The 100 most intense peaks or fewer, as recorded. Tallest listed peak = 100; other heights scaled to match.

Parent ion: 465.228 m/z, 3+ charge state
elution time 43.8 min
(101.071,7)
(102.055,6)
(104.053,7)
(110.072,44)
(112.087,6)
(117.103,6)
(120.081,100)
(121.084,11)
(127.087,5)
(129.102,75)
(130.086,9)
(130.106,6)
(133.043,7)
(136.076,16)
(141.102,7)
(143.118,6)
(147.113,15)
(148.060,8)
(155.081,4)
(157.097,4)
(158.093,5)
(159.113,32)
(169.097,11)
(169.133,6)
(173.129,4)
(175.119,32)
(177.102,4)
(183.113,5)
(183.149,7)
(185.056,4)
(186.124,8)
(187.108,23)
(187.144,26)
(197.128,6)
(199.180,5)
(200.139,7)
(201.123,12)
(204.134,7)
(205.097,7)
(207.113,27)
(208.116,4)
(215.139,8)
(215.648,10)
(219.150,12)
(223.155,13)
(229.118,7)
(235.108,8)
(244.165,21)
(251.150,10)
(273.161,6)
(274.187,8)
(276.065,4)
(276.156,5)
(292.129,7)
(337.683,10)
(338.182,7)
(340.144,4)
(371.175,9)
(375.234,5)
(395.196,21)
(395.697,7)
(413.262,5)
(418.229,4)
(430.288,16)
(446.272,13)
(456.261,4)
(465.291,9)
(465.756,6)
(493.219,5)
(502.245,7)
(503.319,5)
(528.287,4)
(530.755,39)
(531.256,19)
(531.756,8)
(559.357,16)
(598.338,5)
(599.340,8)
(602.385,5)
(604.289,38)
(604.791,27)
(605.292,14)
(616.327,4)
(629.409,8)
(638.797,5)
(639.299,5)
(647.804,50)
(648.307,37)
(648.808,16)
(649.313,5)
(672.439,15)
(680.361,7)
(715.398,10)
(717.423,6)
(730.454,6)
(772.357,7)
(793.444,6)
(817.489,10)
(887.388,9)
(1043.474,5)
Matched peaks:
* 175.119 = y1+
* 274.187 = y2+
* 430.288 = y3+
* 215.648 = y3++
* 273.161 = y4++
* 337.683 = y5++
* 395.196 = y6++
* 502.245 = y8++
* 530.755 = y9++
* 604.289 = y10++
* 647.804 = y11++
* 187.108 = b2+
* 158.093 = y1-NH3+
* 413.262 = y3-NH3+
* 528.287 = y4-NH3+
* 772.357 = y6-NH3+
* 887.388 = y7-NH3+
* 1043.474 = y9-NH3+
* 638.797 = y11-H2O++
* 169.097 = b2-H2O+
* 159.113 = a2+
* 129.102 = int. GV-CO
* 157.097 = int. GV
* 177.102 = int. FG-CO
* 205.097 = int. FG
* 207.113 = int. SF-CO
* 235.108 = int. SF
* 292.129 = int. SFG
* 102.055 = imm E
* 112.087 = imm R-NH3
* 120.081 = imm F
* 121.084 = imm F isotope
* 130.106 = int. GV-CO isotope
* 208.116 = int. SF-CO isotope
* 338.182 = y5++ isotope
* 395.697 = y6++ isotope
* 531.256 = y9++ isotope
* 531.756 = y9++ 2nd isotope
* 604.791 = y10++ isotope
* 605.292 = y10++ 2nd isotope
* 639.299 = y11-H2O++ isotope
* 648.307 = y11++ isotope
* 648.808 = y11++ 2nd isotope
* 649.313 = y11++ 3rd isotope
Peptide call: VSFGVDDEDRVR
Posterior probability: 99%
Mods: none
Elemental formula: C58H92N18O22
Calculated monoisotopic mass: 1392.6634 Da
Intensity explained: 61%
Bonds covered: 10 of 11
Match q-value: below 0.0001
Protein: Coiled-coil-helix-coiled-coil-helix domain containing 6a (chchd6a, A0A8C4E7I1)
Position in protein: 11-22

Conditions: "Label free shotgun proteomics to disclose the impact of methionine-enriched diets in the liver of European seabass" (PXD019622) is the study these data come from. Sampled organism(s): Dicentrarchus labrax. Experimental condition: material: liver; time: 85 days of feeding. The protease here was trypsin. Acquired on Q Exactive.